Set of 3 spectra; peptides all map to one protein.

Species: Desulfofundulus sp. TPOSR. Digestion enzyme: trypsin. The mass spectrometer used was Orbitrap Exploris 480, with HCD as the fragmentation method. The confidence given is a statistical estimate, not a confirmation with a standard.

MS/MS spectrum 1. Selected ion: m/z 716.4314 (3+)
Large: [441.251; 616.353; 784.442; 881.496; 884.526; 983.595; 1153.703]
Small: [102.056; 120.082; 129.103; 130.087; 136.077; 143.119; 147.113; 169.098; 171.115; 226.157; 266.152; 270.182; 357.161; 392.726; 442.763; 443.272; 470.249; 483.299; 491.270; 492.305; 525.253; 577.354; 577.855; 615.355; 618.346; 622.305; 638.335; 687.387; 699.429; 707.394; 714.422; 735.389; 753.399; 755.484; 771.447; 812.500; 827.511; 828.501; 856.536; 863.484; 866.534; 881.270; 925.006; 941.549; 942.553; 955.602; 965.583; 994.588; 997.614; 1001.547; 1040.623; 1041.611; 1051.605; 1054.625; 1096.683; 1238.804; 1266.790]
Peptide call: VGLPKFLEVIGLPPAPQMIK
Probability: 0.99
Identified fragments: immonium E at 102.056; immonium F at 120.082; a2 at 129.103; y1-NH3 at 130.087; int. GL-CO at 143.119; y1 at 147.113; int. PA at 169.098; int. GL at 171.115; int. PK at 226.157; int. PPA at 266.152; b3 at 270.182; int. PQM at 357.161; y7(2+) at 392.726; y8(2+) at 441.251; b8(2+) at 442.763; int. PQMI at 470.249; b9-H2O(2+) at 483.299; b9(2+) at 492.305; int. PAPQM at 525.253; b11(2+) at 577.354; b11(2+) 13C at 577.855; int. PKFLE at 615.355; y5 at 616.353; int. PPAPQM at 622.305; int. PAPQMI at 638.335; y6 at 687.387; int. PKFLEV at 714.422; b7 at 755.484; y7 at 784.442; a8 at 856.536; y8 at 881.496; b8 at 884.526; a9 at 955.602; b9-H2O at 965.583; b9 at 983.595; y9 at 994.588; y10 at 1051.605; b10 at 1096.683; b11 at 1153.703; b12 at 1266.790

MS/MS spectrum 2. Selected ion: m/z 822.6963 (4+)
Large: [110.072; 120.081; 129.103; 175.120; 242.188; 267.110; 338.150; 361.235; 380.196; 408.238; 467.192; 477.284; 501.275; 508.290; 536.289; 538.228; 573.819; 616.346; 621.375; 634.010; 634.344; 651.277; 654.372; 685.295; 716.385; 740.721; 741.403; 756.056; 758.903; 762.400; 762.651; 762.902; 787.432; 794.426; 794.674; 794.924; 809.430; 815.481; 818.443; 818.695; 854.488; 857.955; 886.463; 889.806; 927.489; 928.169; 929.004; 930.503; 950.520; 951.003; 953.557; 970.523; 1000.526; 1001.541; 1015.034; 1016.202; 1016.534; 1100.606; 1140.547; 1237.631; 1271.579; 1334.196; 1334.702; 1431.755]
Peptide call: IKHEIPAVEELEKGPWPSFVADAKQEALR
Probability: 0.99
Identified fragments: immonium H at 110.072; immonium F at 120.081; y1 at 175.120; b2 at 242.188; int. HE at 267.110; b3-H2O at 361.235; int. HEI at 380.196; y7(2+) at 408.238; y9(2+) at 501.275; b4 at 508.290; b10(2+) at 573.819; y5 at 616.346; b5 at 621.375; y17(3+) at 634.010; y17(3+) 13C at 634.344; y13(2+) at 716.385; y27(4+) at 762.400; y27(4+) 13C at 762.651; y27(4+) 13C2 at 762.902; b14(2+) at 787.432; y28(4+) at 794.426; y28(4+) 13C at 794.674; y28(4+) 13C2 at 794.924; y14(2+) at 809.430; y7 at 815.481; prec-NH3(4+) at 818.443; prec-NH3(4+) 13C at 818.695; y15(2+) at 857.955; y16(2+) at 886.463; y24(3+) at 889.806; y25(3+) at 927.489; b16(2+) at 929.004; y8 at 930.503; y17(2+) at 950.520; y26(3+) at 970.523; y9 at 1001.541; y18(2+) at 1015.034; y27(3+) at 1016.202; y27(3+) 13C at 1016.534; y10 at 1100.606; y24(2+) at 1334.196; y12 at 1334.702; y13 at 1431.755

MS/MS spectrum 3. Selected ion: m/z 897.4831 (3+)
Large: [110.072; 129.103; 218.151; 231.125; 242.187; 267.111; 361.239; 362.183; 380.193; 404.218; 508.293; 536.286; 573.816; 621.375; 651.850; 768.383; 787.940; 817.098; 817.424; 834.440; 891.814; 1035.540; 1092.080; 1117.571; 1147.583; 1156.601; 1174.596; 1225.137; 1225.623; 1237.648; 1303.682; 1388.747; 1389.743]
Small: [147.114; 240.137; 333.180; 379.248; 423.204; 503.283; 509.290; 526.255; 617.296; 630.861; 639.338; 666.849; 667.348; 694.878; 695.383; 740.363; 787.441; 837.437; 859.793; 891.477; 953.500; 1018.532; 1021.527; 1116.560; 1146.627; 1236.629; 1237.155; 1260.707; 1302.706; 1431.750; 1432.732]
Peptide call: IKHEIPAVEELEKGPWPSFVADAK
Probability: 0.99
Identified fragments: immonium H at 110.072; y1-H2O at 129.103; y1 at 147.114; y2 at 218.151; b2 at 242.187; int. HE at 267.111; y3 at 333.180; b3-H2O at 361.239; int. HEI-H2O at 362.183; b3 at 379.248; int. HEI at 380.193; y4 at 404.218; y5 at 503.283; b4 at 508.293; b9(2+) at 509.290; int. PAVEE at 526.255; b10(2+) at 573.816; int. PSFVAD at 617.296; b5 at 621.375; int. PAVEEL at 639.338; y12(2+) at 651.850; b12(2+) at 694.878; b12(2+) 13C at 695.383; b14(2+) at 787.441; b14(2+) 13C at 787.940; y8-NH3 at 817.424; y8 at 834.440; y15(2+) at 837.437; y23(3+) at 859.793; prec-H2O(3+) at 891.477; prec-NH3(3+) at 891.814; y19(2+) at 1035.540; y20(2+) at 1092.080; y10 at 1117.571; b10 at 1146.627; y21-H2O(2+) at 1147.583; y21(2+) at 1156.601; y11 at 1174.596; y22(2+) at 1225.137; b22(2+) at 1237.155; b22(2+) 13C at 1237.648; y12 at 1302.706; b12 at 1388.747; b12 13C at 1389.743; y13 at 1431.750

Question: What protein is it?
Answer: Dissimilatory sulfite reductase alpha subunit (SAMN02745219_00872, A0A1M6D9M2, Desulfofundulus thermosubterraneus).

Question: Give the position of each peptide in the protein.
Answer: IKHEIPAVEELEKGPWPSFVADAK (37-60), IKHEIPAVEELEKGPWPSFVADAKQEALR (37-65), VGLPKFLEVIGLPPAPQMIK (420-439).

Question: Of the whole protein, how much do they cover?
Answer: 49 of its 471 residues (10%).